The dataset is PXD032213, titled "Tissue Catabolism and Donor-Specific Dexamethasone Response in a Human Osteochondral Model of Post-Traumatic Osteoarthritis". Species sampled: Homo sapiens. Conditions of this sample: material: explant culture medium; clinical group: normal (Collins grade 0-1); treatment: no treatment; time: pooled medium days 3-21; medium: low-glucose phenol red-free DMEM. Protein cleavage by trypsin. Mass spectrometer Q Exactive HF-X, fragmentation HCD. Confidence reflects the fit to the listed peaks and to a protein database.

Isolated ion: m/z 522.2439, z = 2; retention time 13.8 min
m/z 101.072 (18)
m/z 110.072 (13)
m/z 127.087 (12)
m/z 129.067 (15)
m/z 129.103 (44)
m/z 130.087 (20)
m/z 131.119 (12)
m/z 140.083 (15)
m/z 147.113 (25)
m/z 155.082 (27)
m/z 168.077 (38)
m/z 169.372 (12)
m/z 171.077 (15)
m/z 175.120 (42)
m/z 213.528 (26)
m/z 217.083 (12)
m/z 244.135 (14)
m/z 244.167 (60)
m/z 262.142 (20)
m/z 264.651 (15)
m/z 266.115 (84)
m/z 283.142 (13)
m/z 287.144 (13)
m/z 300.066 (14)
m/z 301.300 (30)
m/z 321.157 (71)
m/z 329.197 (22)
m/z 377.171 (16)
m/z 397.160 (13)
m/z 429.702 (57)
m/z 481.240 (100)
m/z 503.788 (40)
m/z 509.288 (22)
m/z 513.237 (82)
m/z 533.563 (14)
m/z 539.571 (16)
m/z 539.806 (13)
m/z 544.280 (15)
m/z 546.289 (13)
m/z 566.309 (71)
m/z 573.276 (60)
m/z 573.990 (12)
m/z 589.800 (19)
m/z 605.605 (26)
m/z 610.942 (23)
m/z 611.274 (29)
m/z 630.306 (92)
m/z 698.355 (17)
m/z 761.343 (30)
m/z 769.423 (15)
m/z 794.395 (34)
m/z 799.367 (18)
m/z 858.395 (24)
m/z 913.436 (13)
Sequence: QGPMGPM[Oxidation]GPR - 65% / QGPMGP[Oxidation]MGPR - 30%
Positional isomers that this scan does not fully resolve.
Protein: Collagen alpha-1(II) chain (COL2A1, P02458) | Protein positions: 200-209 | Organism: Homo sapiens
Peaks accounted for (best match):
630.306 → y6
266.115 → b3-NH3
513.237 → p-H2O²⁺
566.309 → y6-CH4SO
573.276 → y5
429.702 → y8²⁺
175.120 → y1
168.077 → b2-H2O
794.395 → y8-CH4SO
761.343 → y7
858.395 → y8
329.197 → y3
101.072 → a1
287.144 → y5²⁺
397.160 → b4-NH3
283.142 → b3